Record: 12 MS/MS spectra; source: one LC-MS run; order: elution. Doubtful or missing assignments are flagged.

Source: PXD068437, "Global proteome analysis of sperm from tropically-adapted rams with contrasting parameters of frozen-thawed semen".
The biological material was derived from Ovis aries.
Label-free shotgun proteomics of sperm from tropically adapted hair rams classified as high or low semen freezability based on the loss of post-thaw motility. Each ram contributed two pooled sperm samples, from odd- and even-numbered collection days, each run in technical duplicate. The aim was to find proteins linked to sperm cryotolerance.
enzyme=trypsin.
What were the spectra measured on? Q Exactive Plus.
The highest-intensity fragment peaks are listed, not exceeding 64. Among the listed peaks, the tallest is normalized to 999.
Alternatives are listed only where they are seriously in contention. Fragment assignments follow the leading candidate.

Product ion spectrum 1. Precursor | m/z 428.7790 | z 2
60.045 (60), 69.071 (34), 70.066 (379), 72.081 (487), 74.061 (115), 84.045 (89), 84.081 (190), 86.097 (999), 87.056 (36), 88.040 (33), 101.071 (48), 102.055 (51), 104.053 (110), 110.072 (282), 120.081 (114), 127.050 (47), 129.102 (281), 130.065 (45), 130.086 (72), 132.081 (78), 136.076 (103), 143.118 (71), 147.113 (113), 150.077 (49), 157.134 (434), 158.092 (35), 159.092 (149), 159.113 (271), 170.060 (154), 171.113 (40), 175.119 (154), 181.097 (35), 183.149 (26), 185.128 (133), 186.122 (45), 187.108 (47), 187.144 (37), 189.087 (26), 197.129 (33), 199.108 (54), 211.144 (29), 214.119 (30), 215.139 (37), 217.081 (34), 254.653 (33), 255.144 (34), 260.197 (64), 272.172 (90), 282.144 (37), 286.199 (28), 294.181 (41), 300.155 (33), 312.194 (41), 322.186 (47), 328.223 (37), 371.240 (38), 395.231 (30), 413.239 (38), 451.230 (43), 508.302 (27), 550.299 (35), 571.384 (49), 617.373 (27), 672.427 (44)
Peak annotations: 70.07 [P immonium]; 74.06 [T immonium]; 84.08 [K-NH3 immonium]; 86.10 [L/I immonium]; 129.10 [y1-H2O]; 130.09 [y1-NH3]; 147.11 [y1]; 157.13 [a2]; 185.13 [b2]; 260.20 [y2]; 282.14 [internal TPT-H2O]; 294.18 [internal ITP-H2O]; 300.16 [internal TPT]; 312.19 [internal ITP]; 328.22 [internal TII]; 413.24 [internal ITPT]; 571.38 [y5]; 672.43 [y6]
ID: AITPTIIK 35%

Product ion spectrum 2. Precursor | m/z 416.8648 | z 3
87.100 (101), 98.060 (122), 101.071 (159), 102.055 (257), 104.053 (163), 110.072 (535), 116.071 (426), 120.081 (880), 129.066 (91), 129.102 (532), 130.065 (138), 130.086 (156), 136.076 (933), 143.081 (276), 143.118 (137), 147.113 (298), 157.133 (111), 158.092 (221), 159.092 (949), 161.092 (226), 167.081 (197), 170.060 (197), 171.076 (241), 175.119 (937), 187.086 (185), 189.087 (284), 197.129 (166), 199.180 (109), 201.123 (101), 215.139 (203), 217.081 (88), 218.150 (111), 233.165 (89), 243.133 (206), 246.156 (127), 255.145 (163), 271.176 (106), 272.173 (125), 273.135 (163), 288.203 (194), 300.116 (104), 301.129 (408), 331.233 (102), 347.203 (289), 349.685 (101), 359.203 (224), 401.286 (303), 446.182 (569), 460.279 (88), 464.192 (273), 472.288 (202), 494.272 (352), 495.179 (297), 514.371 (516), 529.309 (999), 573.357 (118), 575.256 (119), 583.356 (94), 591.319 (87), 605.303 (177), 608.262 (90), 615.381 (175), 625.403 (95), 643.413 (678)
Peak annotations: 101.07 [Q immonium]; 110.07 [H immonium]; 120.08 [F immonium]; 136.08 [Y immonium]; 158.09 [y1-NH3]; 175.12 [y1]; 246.16 [y2]; 273.14 [a2]; 301.13 [b2]; 347.20 [y3]; 446.18 [b3-H2O]; 464.19 [b3]; 494.27 [y4]; 605.30 [y5-NH3]
ID: HYYYQFTAR 99%
Precursor error: +0.2 ppm
Backbone bonds with an ion: 6 of 8

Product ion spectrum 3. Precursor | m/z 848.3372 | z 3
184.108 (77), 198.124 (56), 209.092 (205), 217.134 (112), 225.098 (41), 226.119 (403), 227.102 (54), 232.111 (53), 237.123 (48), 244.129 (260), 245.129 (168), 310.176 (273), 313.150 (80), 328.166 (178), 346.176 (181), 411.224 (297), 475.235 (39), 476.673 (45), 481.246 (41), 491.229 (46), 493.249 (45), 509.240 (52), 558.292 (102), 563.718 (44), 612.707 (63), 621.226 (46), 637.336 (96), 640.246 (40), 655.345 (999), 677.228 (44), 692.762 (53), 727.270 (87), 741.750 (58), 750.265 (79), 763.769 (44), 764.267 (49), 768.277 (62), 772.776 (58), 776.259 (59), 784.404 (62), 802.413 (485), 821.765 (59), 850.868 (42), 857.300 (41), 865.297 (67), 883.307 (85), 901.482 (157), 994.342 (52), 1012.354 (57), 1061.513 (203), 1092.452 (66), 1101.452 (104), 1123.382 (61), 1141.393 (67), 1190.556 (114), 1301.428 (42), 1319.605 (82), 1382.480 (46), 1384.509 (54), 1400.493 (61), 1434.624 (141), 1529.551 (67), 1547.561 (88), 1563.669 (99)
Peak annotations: 217.13 [internal FP-CO]; 225.10 [internal SH]; 226.12 [b2-H2O]; 227.10 [b2-NH3]; 244.13 [b2]; 245.13 [internal FP]; 310.18 [y2]; 313.15 [b3-H3PO4]; 328.17 [internal PFT-H2O]; 346.18 [internal PFT]; 411.22 [y3]; 509.24 [internal PFTY]; 558.29 [y4]; 563.72 [b10-H3PO4(2+)]; 612.71 [b10(2+)]; 637.34 [y5-H2O]; 655.35 [y5]; 677.23 [b11(2+)]; 692.76 [b12-H3PO4(2+)]; 741.75 [b12(2+)]; 772.78 [b13-H3PO4(2+)]; 784.40 [y6-H2O]; 802.41 [y6]; 821.77 [b13(2+)]; 850.87 [y13(2+)]; 901.48 [y7]; 1061.51 [y8]; 1101.45 [y18-H3PO4(2+)]; 1190.56 [y9]; 1319.61 [y10]; 1384.51 [b12-H3PO4]; 1434.62 [y11]; 1563.67 [y12]
ID: DKS[+79.9663]SEESHEDEEC[+57.0215]VFPFTYK 45%; or DKSSEES[+79.9663]HEDEEC[+57.0215]VFPFTYK 35%; or DKSS[+79.9663]EESHEDEEC[+57.0215]VFPFTYK 20%
These differ only in where the modification sits.

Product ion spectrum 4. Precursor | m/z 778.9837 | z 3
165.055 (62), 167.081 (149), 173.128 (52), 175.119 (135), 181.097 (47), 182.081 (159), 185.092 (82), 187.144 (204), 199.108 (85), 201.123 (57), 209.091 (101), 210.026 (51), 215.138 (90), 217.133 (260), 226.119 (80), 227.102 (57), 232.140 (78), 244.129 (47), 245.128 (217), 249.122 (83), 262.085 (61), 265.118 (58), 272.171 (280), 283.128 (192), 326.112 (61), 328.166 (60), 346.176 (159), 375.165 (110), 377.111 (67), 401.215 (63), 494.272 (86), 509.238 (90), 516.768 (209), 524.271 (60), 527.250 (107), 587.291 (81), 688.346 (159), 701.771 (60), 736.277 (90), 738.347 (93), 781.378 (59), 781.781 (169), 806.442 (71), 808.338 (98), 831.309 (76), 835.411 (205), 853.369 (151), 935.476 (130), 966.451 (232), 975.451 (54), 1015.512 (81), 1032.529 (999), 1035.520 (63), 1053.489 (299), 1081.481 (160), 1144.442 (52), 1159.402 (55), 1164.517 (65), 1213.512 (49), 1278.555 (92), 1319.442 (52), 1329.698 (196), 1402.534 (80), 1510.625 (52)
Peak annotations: 182.08 [y1]; 226.12 [b2-H2O]; 227.10 [b2-NH3]; 244.13 [b2]; 265.12 [y2-H2O]; 283.13 [y2]; 509.24 [y4-H2O]; 527.25 [y4]; 701.77 [b12(2+)]; 781.78 [b13(2+)]; 831.31 [b14(2+)]; 1144.44 [b10]; 1402.53 [b12]
ID: DKSSEESHEDEEC[+57.0215]VFPFTY 90%
Precursor error: +1.0 ppm
Backbone bonds with an ion: 8 of 18

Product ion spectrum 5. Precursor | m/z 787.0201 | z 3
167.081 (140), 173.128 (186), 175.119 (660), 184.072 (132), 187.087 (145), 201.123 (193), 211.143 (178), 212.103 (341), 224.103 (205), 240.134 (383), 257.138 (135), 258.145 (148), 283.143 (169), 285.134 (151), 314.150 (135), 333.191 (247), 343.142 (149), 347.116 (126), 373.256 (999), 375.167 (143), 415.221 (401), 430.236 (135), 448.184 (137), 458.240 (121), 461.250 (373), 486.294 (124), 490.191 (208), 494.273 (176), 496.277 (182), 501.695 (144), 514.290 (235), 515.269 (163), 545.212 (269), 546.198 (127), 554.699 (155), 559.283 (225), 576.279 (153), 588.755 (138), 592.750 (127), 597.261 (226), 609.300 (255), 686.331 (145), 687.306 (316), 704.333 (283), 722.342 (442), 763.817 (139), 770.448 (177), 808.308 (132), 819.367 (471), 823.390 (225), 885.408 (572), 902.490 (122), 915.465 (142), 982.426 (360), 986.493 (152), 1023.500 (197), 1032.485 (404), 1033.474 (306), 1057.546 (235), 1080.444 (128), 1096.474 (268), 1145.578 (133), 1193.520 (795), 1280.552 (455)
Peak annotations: 240.13 [b3-H2O]; 258.15 [b3]; 333.19 [y2]; 375.17 [internal PNY]; 448.18 [internal C[+57.0215]SLS]; 461.25 [y4]; 490.19 [internal PNYD]; 515.27 [b6-H2O]; 576.28 [y5]; 588.76 [y10-NH3(2+)]; 597.26 [y10(2+)]; 686.33 [y6-H2O]; 687.31 [y6-NH3]; 704.33 [y6]; 819.37 [y7]; 982.43 [y8]; 1096.47 [y9]; 1193.52 [y10]; 1280.55 [y11]
ID: GSIFGAWC[+57.0215]SLSPNYDQDGAWK 99%
Precursor error: +0.4 ppm
Backbone bonds with an ion: 10 of 20

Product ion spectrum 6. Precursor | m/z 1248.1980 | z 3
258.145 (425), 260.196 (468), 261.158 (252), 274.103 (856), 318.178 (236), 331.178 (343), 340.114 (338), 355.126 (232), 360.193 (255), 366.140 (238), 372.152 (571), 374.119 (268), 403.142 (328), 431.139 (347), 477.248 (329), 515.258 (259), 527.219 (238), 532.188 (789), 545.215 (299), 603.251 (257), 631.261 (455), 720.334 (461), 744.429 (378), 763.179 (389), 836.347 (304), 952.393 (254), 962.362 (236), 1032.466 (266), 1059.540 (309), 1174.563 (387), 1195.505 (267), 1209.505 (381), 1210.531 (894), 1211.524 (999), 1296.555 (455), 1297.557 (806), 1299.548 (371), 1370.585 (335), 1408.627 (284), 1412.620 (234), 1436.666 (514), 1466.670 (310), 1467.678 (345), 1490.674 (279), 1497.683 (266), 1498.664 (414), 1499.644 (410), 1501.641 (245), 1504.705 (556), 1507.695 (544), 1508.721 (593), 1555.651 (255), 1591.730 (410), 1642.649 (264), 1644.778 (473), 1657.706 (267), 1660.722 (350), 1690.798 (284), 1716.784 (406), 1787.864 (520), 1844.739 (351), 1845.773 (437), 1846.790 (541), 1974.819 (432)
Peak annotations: 260.20 [y2]; 274.10 [b3]; 372.15 [internal NQE]; 374.12 [internal DEE]; 403.14 [b4]; 431.14 [internal GDEE]; 532.19 [b5]; 631.26 [b6]; 744.43 [y6]; 1059.54 [y8]; 1174.56 [y9]; 1296.56 [y21(2+)]; 1436.67 [y11]; 1490.67 [y12-NH3]; 1498.66 [y24(2+)]; 1507.70 [y12]; 1555.65 [y25(2+)]; 1644.78 [y13]; 1660.72 [y27-H2O(2+)]
ID: TGDEEVNQEFINMNEC[+57.0215]DAHAFDDEWQNEILK selected as M+2 90%
Backbone bonds with an ion: 13 of 30

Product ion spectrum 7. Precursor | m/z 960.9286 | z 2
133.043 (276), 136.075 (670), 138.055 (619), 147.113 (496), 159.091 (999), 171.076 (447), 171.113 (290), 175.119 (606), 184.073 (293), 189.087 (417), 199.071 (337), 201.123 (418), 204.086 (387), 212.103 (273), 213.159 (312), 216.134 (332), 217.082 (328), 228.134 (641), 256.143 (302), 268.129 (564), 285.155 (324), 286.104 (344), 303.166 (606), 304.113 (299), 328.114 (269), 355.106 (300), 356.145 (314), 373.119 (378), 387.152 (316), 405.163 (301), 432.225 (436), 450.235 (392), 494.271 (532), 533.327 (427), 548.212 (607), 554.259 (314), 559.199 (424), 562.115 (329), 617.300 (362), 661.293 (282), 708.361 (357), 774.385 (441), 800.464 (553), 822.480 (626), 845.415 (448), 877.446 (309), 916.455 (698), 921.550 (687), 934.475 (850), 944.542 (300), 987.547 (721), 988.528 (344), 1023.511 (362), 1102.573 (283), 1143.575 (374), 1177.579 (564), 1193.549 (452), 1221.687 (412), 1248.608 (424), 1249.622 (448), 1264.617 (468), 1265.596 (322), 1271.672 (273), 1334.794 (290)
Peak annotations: 147.11 [y1]; 171.08 [b2-H2O]; 189.09 [b2]; 216.13 [y2-H3PO4]; 286.10 [b3-H2O]; 303.17 [y3-H3PO4]; 304.11 [b3]; 387.15 [b4-H2O]; 405.16 [b4]; 450.24 [y4-H3PO4]; 548.21 [y4]; 661.29 [y5]; 774.39 [y6]; 845.42 [y7]; 916.46 [y8]; 1143.58 [y10]
ID: STDTEEDNIAALLFSS[+79.9663]K 90%; or STDTEEDNIAALLFS[+79.9663]SK 10%
These differ only in where the modification sits.
Precursor error: +1.3 ppm
Backbone bonds with an ion: 10 of 16

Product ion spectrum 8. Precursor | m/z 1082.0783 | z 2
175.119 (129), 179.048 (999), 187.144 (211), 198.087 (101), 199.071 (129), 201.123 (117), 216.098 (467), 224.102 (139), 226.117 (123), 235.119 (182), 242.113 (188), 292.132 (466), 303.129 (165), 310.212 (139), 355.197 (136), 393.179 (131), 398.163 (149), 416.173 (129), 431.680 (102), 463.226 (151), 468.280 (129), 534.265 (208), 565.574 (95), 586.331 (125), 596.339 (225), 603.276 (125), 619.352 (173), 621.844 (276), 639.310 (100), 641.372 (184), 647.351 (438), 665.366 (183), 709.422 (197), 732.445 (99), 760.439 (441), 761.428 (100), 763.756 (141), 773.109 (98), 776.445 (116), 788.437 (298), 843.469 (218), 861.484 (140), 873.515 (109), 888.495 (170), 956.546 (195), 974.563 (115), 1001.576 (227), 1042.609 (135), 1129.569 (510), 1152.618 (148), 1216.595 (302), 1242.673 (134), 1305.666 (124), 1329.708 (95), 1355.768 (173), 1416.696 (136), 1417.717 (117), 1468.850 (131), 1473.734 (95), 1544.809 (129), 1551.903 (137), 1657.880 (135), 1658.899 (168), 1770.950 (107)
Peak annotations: 179.05 [y1]; 198.09 [b2-H2O]; 199.07 [b2-NH3]; 216.10 [b2]; 224.10 [internal SPG-H2O]; 242.11 [internal SPG]; 292.13 [y2]; 303.13 [b3]; 355.20 [internal PGSL]; 393.18 [y3]; 463.23 [internal PHVE]; 468.28 [internal PGSLL]; 534.27 [internal PHVEA]; 596.34 [internal PGSLLQ]; 619.35 [y5]; 639.31 [b7-H2O]; 647.35 [internal PHVEAL]; 1152.62 [y10]; 1544.81 [b15]; 1657.88 [b16]; 1770.95 [b17]
ID: SQSPGSLLQLPHVEALLTLC[+57.0215] 90%
Precursor error: +0.7 ppm
Backbone bonds with an ion: 8 of 19

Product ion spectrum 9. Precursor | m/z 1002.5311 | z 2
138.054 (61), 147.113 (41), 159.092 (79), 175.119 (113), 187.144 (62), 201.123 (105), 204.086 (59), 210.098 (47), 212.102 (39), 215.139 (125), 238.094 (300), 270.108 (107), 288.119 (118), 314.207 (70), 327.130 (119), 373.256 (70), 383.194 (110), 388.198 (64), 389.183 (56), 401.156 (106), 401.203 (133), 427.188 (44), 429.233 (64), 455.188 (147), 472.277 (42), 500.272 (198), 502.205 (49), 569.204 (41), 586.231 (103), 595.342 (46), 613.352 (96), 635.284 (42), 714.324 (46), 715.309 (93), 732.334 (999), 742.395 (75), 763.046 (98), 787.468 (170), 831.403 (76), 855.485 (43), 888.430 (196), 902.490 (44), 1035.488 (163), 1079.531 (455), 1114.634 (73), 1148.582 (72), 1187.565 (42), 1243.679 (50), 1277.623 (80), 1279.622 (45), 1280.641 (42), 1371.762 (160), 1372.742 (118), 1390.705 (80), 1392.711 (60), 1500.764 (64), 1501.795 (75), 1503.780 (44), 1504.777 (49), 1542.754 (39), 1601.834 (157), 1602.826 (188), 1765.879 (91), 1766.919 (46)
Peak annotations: 147.11 [y1]; 187.14 [internal TL-CO]; 212.10 [internal PN]; 215.14 [internal TL]; 270.11 [b3-H2O]; 288.12 [b3]; 314.21 [internal TLV]; 327.13 [internal PND]; 383.19 [b4-H2O]; 389.18 [y3-NH3]; 401.20 [b4]; 429.23 [internal DTLV]; 455.19 [internal PNDQ]; 472.28 [a5]; 500.27 [b5]; 586.23 [internal PNDQM]; 595.34 [b6-H2O]; 613.35 [b6]; 635.28 [y5]; 714.32 [y6-H2O]; 715.31 [y6-NH3]; 732.33 [y6]; 831.40 [y7]; 855.49 [b8]; 888.43 [y8]; 1035.49 [y9]; 1148.58 [y10]; 1277.62 [y11]; 1390.71 [y12]; 1503.78 [y13]; 1504.78 [y13 M+1]
ID: ADTLVIIEIFGVPNDQMK selected as M+1 99%
Backbone bonds with an ion: 12 of 17

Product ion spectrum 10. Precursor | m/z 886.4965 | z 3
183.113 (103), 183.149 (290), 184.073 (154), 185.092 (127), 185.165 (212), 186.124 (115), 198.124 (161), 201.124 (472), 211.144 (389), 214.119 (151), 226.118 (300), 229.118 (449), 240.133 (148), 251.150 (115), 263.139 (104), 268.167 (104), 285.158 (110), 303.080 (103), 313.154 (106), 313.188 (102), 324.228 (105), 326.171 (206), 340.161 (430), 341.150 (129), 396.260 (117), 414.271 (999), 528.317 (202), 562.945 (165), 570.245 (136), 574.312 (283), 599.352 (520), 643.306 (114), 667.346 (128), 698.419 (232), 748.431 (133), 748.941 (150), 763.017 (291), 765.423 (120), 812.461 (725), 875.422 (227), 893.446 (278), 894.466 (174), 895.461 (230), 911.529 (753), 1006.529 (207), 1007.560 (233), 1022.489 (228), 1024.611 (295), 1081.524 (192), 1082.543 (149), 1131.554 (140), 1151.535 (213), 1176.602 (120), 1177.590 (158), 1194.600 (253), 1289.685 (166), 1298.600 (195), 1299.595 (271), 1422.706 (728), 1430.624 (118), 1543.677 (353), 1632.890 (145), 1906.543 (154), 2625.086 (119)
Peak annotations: 183.15 [internal PL-CO]; 186.12 [internal VN-CO]; 201.12 [a2]; 211.14 [internal PL]; 214.12 [internal VN]; 229.12 [b2]; 251.15 [internal LH]; 268.17 [internal PGI]; 313.19 [internal VNV]; 324.23 [internal PLI]; 326.17 [internal LDP]; 340.16 [internal ANPG]; 396.26 [y4-H2O]; 414.27 [y4]; 528.32 [y5]; 599.35 [y6]; 643.31 [b5]; 698.42 [y7]; 812.46 [y8]; 893.45 [b7]; 911.53 [y9]; 1006.53 [b8]; 1024.61 [y10]; 1176.60 [b10-H2O]; 1194.60 [b10]; 1289.69 [b11-H2O]; 1422.71 [b12]
ID: VEIWDLHISTLDPLIVNVANPGIK selected as M+1 99%
Backbone bonds with an ion: 13 of 23

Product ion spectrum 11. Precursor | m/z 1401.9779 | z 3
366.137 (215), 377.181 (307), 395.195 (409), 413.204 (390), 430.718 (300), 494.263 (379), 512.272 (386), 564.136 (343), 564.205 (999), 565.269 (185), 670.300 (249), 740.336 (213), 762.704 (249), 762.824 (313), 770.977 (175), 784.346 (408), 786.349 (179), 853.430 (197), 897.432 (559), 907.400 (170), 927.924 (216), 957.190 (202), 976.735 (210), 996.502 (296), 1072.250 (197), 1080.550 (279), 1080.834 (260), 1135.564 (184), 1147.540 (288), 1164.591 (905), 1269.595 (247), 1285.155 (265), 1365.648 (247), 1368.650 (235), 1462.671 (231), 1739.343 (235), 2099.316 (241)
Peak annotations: 413.20 [b4-H2O]; 512.27 [b5-H2O]; 670.30 [y5]; 784.35 [y6]; 897.43 [y7]; 996.50 [y8]; 1147.54 [b10-H2O]; 1164.59 [y10]; 1365.65 [y12]; 1462.67 [y25(2+)]
ID: EISTVFPDEFIHLGGDEVDFNC[+57.0215]WESNPAVLNFMMNK selected as M+2 60%

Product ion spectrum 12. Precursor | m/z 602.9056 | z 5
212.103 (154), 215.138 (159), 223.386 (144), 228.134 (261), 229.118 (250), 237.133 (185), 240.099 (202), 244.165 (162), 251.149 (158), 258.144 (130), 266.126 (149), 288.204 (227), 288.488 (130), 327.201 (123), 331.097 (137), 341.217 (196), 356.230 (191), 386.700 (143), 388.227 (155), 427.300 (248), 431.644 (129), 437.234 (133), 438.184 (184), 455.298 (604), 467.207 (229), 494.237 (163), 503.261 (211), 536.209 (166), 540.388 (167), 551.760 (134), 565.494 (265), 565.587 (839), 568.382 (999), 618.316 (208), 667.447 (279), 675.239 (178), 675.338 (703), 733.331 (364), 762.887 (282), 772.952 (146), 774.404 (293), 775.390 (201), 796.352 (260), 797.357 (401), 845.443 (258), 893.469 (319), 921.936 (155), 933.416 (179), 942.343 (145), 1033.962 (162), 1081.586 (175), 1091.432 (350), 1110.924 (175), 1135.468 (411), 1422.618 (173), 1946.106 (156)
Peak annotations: 228.13 [internal VGA]; 266.13 [internal GAH]; 327.20 [internal VGAV]; 341.22 [internal GAVI]; 356.23 [b4]; 427.30 [a5]; 438.18 [y3]; 455.30 [b5]; 467.21 [y7(2+)]; 540.39 [a6]; 568.38 [b6]; 667.45 [b7]; 796.35 [y6]; 797.36 [y6 M+1]; 921.94 [y16(2+)]; 933.42 [y7]; 1135.47 [y9]; 1422.62 [y12]
ID: KVGAVIVEQDGAHLGLTSVSDHMNLC[+57.0215]MK selected as M+1 90%
Backbone bonds with an ion: 10 of 27